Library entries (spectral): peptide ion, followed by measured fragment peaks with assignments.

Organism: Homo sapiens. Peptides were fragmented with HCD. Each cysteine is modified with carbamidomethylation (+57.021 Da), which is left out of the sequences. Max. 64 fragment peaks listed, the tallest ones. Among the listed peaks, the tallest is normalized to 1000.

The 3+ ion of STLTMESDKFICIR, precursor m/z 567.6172
BEGIN PEAKS
1. 101.072=102
2. 104.053=136 "imm(M)"
3. 110.072=1000
4. 116.071=839
5. 120.081=643 "imm(F)"
6. 129.103=565
7. 136.076=261
8. 143.082=392
9. 147.113=125
10. 157.098=235
11. 157.109=85 "y_1-H2O"
12. 159.092=82
13. 161.092=496 "a_2"
14. 169.134=87
15. 171.077=252 "b_2-H2O"
16. 175.119=291 "y_1"
17. 185.165=94
18. 187.145=782 "int TL-CO"
19. 189.087=419 "b_2"
20. 197.129=128 "int TL-H2O"
21. 203.103=219
22. 205.101=248 "int TM-CO"
23. 215.140=352 "int TL"
24. 219.150=152
25. 225.098=137
26. 233.096=252 "int TM"
27. 261.091=110 "int ME"
28. 284.161=231 "b_3-H2O"
29. 288.203=89 "y_2"
30. 448.235=359 "y_3"
31. 451.747=159
32. 465.745=398
33. 486.260=112
34. 495.263=95
35. 509.261=532
36. 519.775=258 "y_8++"
37. 535.778=112
38. 536.268=164
39. 544.782=608
40. 548.298=83
41. 549.309=95
42. 557.788=510
43. 561.318=510 "y_4"
44. 575.291=217 "y_9-H2O++"
45. 584.296=312 "y_9++"
46. 649.816=520 "y_10++"
47. 691.331=99 "y_11-H2O++"
48. 700.340=907 "y_11++"
49. 705.333=108
50. 708.387=595 "y_5"
51. 747.879=100 "y_12-H2O++"
52. 756.881=540 "y_12++"
53. 764.425=88
54. 765.429=215
55. 792.420=266
56. 793.424=822
57. 836.484=294 "y_6"
58. 902.485=105
59. 921.473=269
60. 930.482=147
61. 951.509=209 "y_7"
62. 1038.541=395 "y_8"
63. 1167.582=318 "y_9"
64. 1298.624=120 "y_10"
END PEAKS
Confidence: confident, 99%

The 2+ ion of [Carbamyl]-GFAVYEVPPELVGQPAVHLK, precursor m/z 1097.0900
BEGIN PEAKS
1. 120.081=45 "imm(F)"
2. 136.076=19 "imm(Y)"
3. 220.108=26 "a_2"
4. 227.103=18 "int PE"
5. 235.145=16 "int VY-CO"
6. 241.064=15
7. 248.103=279 "b_2"
8. 251.150=27 "int HL"
9. 260.197=25 "y_2"
10. 263.138=28 "int VY"
11. 276.135=25
12. 291.145=23 "a_3"
13. 293.113=56 "int YE"
14. 319.140=1000 "b_3"
15. 324.156=45 "int PPE"
16. 340.186=19 "int PEL"
17. 370.106=35
18. 390.212=22 "a_4"
19. 392.182=69 "int VYE"
20. 397.255=87 "y_3"
21. 405.224=36 "int PAVH"
22. 409.244=25
23. 418.208=684 "b_4"
24. 435.224=18
25. 437.238=60 "int PPEL"
26. 441.144=46
27. 453.245=14
28. 463.217=23 "int AVYE"
29. 496.324=17 "y_4"
30. 508.313=20
31. 518.308=28 "int PAVHL"
32. 536.307=82 "int PPELV"
33. 563.304=43
34. 581.272=164 "b_5"
35. 610.356=31
36. 619.847=26
37. 644.375=15 "y_12++"
38. 664.413=212 "y_6"
39. 692.900=159 "y_13++"
40. 703.385=16
41. 710.309=29 "b_6"
42. 721.389=88
43. 849.494=87 "y_8"
44. 889.477=34
45. 948.562=37 "y_9"
46. 960.551=20
47. 970.538=14
48. 988.546=81
49. 1028.552=18
50. 1061.652=30 "y_10"
51. 1125.602=71
52. 1190.696=27 "y_11"
53. 1238.693=52
54. 1256.706=14
55. 1287.739=84 "y_12"
56. 1366.773=29 "y_13-H2O"
57. 1367.779=30 "y_13-NH3"
58. 1384.794=481 "y_13"
59. 1483.865=55 "y_14"
60. 1612.917=17 "y_15"
61. 1613.903=21
62. 1657.889=18
63. 1775.983=19 "y_16"
64. 1776.978=28 "y_16 M+1"
END PEAKS
Confidence: confident, 99%

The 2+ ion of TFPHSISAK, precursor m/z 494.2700
BEGIN PEAKS
1. 110.072=50 "imm(H)"
2. 112.875=18
3. 120.081=171 "imm(F)"
4. 128.521=17
5. 129.103=325 "y_1-H2O"
6. 130.087=126 "y_1-NH3"
7. 136.077=57
8. 143.119=119
9. 147.114=129 "y_1"
10. 166.062=54
11. 169.135=55
12. 171.114=70
13. 171.150=133
14. 175.120=47
15. 176.109=34
16. 177.103=40
17. 183.114=30
18. 187.144=40
19. 199.109=24
20. 199.146=36
21. 201.125=58 "y_2-NH3"
22. 210.114=22
23. 218.152=22 "y_2"
24. 221.130=1000 "a_2"
25. 225.099=32 "int HS"
26. 235.121=375 "int PH"
27. 235.647=23
28. 249.124=70 "b_2"
29. 258.147=29
30. 276.156=34
31. 305.185=42 "y_3"
32. 320.172=28
33. 321.685=36 "y_6++"
34. 326.675=33
35. 329.195=61
36. 370.210=218 "y_7++"
37. 397.134=29
38. 414.359=31
39. 417.225=66
40. 418.269=46 "y_4"
41. 427.237=36
42. 445.241=252
43. 457.820=170
44. 460.755=36
45. 475.833=125
46. 505.303=431 "y_5"
47. 573.305=198
48. 575.287=49
49. 642.360=167 "y_6"
50. 652.344=49
51. 704.341=118
52. 711.464=39
53. 721.408=116 "y_7-H2O"
54. 739.414=571 "y_7"
55. 754.378=67
56. 789.412=59
END PEAKS
Confidence: confident, 99%

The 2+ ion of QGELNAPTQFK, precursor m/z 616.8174
BEGIN PEAKS
1. 129.102=293 "y_1-H2O"
2. 130.086=193 "y_1-NH3"
3. 136.076=108
4. 140.083=82
5. 141.066=87
6. 147.113=368 "y_1"
7. 158.093=195 "a_2"
8. 168.077=164 "b_2-H2O"
9. 169.061=195 "b_2-NH3"
10. 175.119=576
11. 185.129=106
12. 186.087=285 "b_2"
13. 197.129=162
14. 201.123=83
15. 204.134=88
16. 215.139=130
17. 228.135=163 "int LN"
18. 243.109=233
19. 244.166=118
20. 255.109=173
21. 257.125=121
22. 260.197=174
23. 270.108=103
24. 271.176=147
25. 294.181=349 "y_2"
26. 296.161=239
27. 297.120=208 "b_3-H2O"
28. 298.103=346 "b_3-NH3"
29. 300.155=113 "int GEL"
30. 303.204=81
31. 309.156=199 "int PTQ-H2O"
32. 310.212=152
33. 314.173=83
34. 315.130=349 "b_3"
35. 327.166=362 "int PTQ"
36. 341.218=90
37. 356.194=143
38. 365.182=193
39. 367.125=87
40. 383.192=94
41. 404.229=187 "y_3-H2O"
42. 405.213=216 "y_3-NH3"
43. 410.203=157 "b_4-H2O"
44. 422.240=165 "y_3"
45. 474.235=122 "int PTQF"
46. 523.288=191 "y_4"
47. 524.250=153 "b_5-H2O"
48. 533.271=85
49. 558.811=254
50. 567.292=81
51. 587.278=154
52. 595.283=347 "b_6-H2O"
53. 596.266=120 "b_6-NH3"
54. 602.331=99 "y_5-H2O"
55. 607.812=205 "prec-H2O++"
56. 620.340=1000 "y_5"
57. 645.370=221
58. 691.378=389 "y_6"
59. 788.391=112 "y_7-NH3"
60. 805.420=323 "y_7"
61. 861.445=112
62. 918.505=123 "y_8"
63. 921.439=112 "b_9-H2O"
64. 960.521=80
END PEAKS
Confidence: confident, 99%

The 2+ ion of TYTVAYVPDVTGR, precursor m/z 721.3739
BEGIN PEAKS
1. 101.071=152
2. 129.102=222
3. 130.087=60
4. 136.076=123 "imm(Y)"
5. 145.097=40
6. 147.113=144
7. 166.680=55
8. 173.129=198 "int TV-CO"
9. 175.120=47 "y_1"
10. 183.113=64 "int TV-H2O"
11. 199.107=41
12. 201.124=150 "int TV"
13. 213.087=44 "int PD"
14. 218.151=155
15. 235.108=57 "int AY"
16. 237.124=779 "a_2"
17. 242.150=68
18. 247.108=103 "b_2-H2O"
19. 254.151=61 "int TVA-H2O"
20. 260.089=83
21. 265.119=455 "b_2"
22. 272.162=50 "int TVA"
23. 283.177=216
24. 312.157=80 "int VPD"
25. 317.600=40
26. 318.182=40
27. 320.160=48
28. 327.205=45
29. 329.182=63
30. 333.188=46 "y_3"
31. 334.176=81 "int VAY"
32. 346.176=56 "int YTV-H2O"
33. 346.210=59
34. 348.156=474 "b_3-H2O"
35. 364.188=45 "int YTV"
36. 366.167=168 "b_3"
37. 384.151=46
38. 392.202=41
39. 402.161=50
40. 419.229=96
41. 432.257=427 "y_4"
42. 435.223=62 "int YTVA"
43. 447.224=74 "b_4-H2O"
44. 457.238=60
45. 481.277=181
46. 490.268=44
47. 536.277=47 "b_5"
48. 563.193=39
49. 584.306=71
50. 627.309=70 "y_6-NH3"
51. 644.338=866 "y_6"
52. 712.363=70 "prec-H2O++"
53. 743.406=413 "y_7"
54. 783.398=61
55. 854.438=208
56. 906.471=770 "y_8"
57. 967.526=161
58. 977.507=1000 "y_9"
59. 978.495=48
60. 1076.573=259 "y_10"
61. 1095.586=127
62. 1177.623=416 "y_11"
63. 1223.647=47
64. 1232.515=40
END PEAKS
Confidence: confident, 99%